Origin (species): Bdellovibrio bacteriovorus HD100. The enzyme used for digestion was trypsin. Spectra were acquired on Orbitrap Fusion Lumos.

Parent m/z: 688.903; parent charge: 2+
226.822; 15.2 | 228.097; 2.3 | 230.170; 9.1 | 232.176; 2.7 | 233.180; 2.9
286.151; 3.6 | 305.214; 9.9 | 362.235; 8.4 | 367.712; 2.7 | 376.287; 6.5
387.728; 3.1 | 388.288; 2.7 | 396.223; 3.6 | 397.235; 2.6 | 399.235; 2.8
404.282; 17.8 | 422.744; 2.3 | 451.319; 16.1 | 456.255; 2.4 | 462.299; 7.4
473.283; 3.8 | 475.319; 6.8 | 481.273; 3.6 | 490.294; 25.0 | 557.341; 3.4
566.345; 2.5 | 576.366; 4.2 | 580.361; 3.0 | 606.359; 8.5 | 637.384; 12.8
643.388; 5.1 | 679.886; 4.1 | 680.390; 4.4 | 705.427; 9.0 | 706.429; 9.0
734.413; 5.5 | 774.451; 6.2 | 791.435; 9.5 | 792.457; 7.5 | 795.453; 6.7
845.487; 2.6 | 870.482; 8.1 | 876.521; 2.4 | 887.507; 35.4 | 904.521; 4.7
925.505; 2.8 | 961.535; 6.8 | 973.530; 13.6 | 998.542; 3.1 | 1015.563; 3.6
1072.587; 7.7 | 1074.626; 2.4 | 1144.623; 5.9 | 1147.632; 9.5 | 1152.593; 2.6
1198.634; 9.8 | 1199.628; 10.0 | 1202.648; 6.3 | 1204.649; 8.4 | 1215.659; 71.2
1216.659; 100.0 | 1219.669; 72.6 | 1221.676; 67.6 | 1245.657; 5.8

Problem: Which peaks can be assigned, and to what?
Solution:
| m/z | ion |
|---|---|
| 286.151 | y(3)-NH3 |
| 305.214 | cleaved tag |
| 362.235 | b(1) |
| 399.235 | y(4)-NH3 |
| 456.255 | y(5)-NH3 |
| 462.299 | a(2) |
| 473.283 | y(5) |
| 490.294 | b(2) |
| 643.388 | y(7) |
| 679.886 | parent-H2O²⁺ |
| 680.390 | parent-NH3²⁺ |
| 734.413 | b(4) |
| 791.435 | b(5) |
| 870.482 | y(9)-NH3 |
| 876.521 | a(6) |
| 887.507 | y(9) |
| 904.521 | b(6) |
| 961.535 | b(7) |
| 998.542 | y(10)-NH3 |
| 1015.563 | y(10) |
| 1074.626 | b(8) |

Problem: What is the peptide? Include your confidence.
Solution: [TMTpro]-GQPFGLGLGAR 0.99
Further peaks fit a co-eluting peptide: [TMTpro]-VAMVSMTGSVSAGEK[TMTpro]/3 at m/z 688.04, with y(1) 451.319, b(2) 475.319, y(2) 580.361, b(3) 606.359, y(3) 637.384, b(4) 705.427, b(5) 792.457, y(5) 795.453